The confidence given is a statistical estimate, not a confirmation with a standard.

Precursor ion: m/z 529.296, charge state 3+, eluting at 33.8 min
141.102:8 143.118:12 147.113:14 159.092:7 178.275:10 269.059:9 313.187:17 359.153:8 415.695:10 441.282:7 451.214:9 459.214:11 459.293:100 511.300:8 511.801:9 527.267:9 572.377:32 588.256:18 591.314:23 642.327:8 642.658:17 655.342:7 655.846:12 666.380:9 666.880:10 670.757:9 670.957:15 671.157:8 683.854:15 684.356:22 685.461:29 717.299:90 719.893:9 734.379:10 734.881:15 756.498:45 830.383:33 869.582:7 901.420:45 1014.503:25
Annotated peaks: 147.113 -> y1 | 459.293 -> y4 | 572.377 -> y5 | 685.461 -> y6 | 756.498 -> y7 | 869.582 -> y8 | 459.214 -> b3 | 588.256 -> b4 | 717.299 -> b5 | 359.153 -> b5^2 | 830.383 -> b6 | 415.695 -> b6^2 | 901.420 -> b7 | 451.214 -> b7^2 | 1014.503 -> b8 | 441.282 -> y4-18 | 313.187 -> int. PSK
Potential peptides: {"[+43.0058]-RVC[+57.0215]EEIAIIPSKK": "80%", "something else": "20%"}
Measured neutral mass: 1584.866 Da

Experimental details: Species listed for the study: Homo sapiens and Mus musculus. The study asks how the dioxygenase JMJD5 acts on its targets and identifies arginine hydroxylation of ISY1, which then inhibits PRMT6. These runs analyse ISY1 in the presence of wild-type or catalytically dead JMJD5, in triplicate, presumably to detect the JMJD5-dependent hydroxylation. Sample conditions: genotype: JMJD5 catalytically dead mutant. Proteins were digested with trypsin. Setup: Orbitrap Fusion Lumos, HCD.